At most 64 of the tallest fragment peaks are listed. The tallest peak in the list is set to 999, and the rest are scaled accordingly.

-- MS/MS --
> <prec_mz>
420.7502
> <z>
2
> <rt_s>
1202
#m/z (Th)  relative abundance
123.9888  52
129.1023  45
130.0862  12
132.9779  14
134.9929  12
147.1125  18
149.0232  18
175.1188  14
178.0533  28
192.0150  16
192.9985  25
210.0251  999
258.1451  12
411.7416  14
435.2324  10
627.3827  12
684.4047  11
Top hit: K(+27.99)GPAAIQK (doubtful, 35%) / (+27.99)-KGPAAIQK (doubtful, 5%) / none of these (tentative, 60%)
Neutral mass: 839.486 Da
Peak annotations under the best match: 147.1125 y1 +K | 627.3827 y6 | 684.4047 y7 +G | 130.0862 y1-NH3 | 258.1451 y2-NH3 | 435.2324 b5-H2O | 129.1023 a1 | 411.7416 prec-H2O^2

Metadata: Organisms in this study: Mus musculus and Rattus norvegicus. Proteins were cut into peptides with trypsin.